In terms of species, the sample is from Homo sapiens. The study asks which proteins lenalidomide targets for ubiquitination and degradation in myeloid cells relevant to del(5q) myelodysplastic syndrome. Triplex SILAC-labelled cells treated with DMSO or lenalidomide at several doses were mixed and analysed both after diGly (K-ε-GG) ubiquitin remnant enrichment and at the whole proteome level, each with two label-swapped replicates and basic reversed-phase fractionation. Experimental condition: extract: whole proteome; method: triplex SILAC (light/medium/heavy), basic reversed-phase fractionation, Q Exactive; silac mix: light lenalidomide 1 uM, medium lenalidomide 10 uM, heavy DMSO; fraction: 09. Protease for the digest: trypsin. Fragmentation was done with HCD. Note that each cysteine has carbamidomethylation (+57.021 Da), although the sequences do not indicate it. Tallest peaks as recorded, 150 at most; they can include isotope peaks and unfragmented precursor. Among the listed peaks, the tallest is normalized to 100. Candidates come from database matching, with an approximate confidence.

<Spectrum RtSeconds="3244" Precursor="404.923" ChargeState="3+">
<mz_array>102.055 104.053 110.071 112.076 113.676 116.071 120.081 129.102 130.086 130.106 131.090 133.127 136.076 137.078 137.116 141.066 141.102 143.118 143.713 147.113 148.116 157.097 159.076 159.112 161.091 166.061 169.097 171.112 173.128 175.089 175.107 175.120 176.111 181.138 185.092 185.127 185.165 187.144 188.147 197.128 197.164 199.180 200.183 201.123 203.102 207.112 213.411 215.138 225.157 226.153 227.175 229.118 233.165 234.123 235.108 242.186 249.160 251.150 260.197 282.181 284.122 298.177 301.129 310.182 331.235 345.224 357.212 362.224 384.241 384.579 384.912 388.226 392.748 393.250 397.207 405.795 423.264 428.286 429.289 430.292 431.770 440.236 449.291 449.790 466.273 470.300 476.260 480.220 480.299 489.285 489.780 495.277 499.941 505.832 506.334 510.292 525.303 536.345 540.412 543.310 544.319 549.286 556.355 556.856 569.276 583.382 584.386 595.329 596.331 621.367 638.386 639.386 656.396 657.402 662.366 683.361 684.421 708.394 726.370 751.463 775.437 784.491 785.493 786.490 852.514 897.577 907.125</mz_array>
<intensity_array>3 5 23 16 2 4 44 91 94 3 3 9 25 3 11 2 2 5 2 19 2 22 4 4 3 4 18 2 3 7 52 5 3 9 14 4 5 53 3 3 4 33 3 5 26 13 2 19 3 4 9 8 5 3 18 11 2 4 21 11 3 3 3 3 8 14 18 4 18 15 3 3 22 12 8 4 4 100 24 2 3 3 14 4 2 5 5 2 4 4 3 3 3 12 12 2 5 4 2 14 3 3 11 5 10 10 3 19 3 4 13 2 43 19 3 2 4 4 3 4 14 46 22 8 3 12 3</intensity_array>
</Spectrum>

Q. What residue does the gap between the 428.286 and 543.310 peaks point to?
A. The observed gap, 115.024, agrees with the residue mass of aspartate (D), 115.027.

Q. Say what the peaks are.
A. 147.113 -> y1 +K, 260.197 -> y2 +L, 331.235 -> y3 +A, 428.286 -> y4 +P, 543.310 -> y5 +D, 656.396 -> y6 +I, 784.491 -> y7 +K, 392.748 -> y7^2, 897.577 -> y8 +I, 449.291 -> y8^2, 505.832 -> y9^2 +L, 556.355 -> y10^2 +T, 203.102 -> b2 +TT, 129.102 -> y1-H2O, 130.086 -> y1-NH3, 242.186 -> y2-H2O, 525.303 -> y5-H2O, 638.386 -> y6-H2O, 185.092 -> b2-H2O, 298.177 -> b3-H2O, 384.241 -> b7-H2O^2, 175.107 -> a2, 141.102 -> internal-PA-CO, 169.097 -> internal-PA, 185.127 -> internal-AL, 187.144 -> internal-TL-CO, 197.128 -> internal-TL-H2O, 199.180 -> internal-LI-CO, 201.123 -> internal-ID-CO, 215.138 -> internal-TL, 227.175 -> internal-LI, 229.118 -> internal-ID, 282.181 -> internal-PAL, 284.122 -> internal-DPA, 357.212 -> internal-KID, 397.207 -> internal-IDPA, 470.300 -> internal-IKID, 130.106 -> y1-H2O M+1, 131.090 -> y1-NH3 M+1, 148.116 -> y1 M+1, 176.111 -> a2 M+1, 188.147 -> internal-TL-CO M+1, 200.183 -> internal-LI-CO M+1, 393.250 -> y7^2 M+1, 429.289 -> y4 M+1, 430.292 -> y4 M+2, 449.790 -> y8^2 M+1, 506.334 -> y9^2 M+1, 556.856 -> y10^2 M+1, 639.386 -> y6-H2O M+1, 657.402 -> y6 M+1, 785.493 -> y7 M+1, 786.490 -> y7 M+2

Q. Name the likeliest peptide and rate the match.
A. TTLIKIDPALK (0.99)

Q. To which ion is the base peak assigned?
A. The annotation at m/z 428.286 is y4, which stands for the last 4 residues (PALK), charge 1+.

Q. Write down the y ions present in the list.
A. y1, y2, y3, y4, y5, y6, y7, y8, y9 and y10.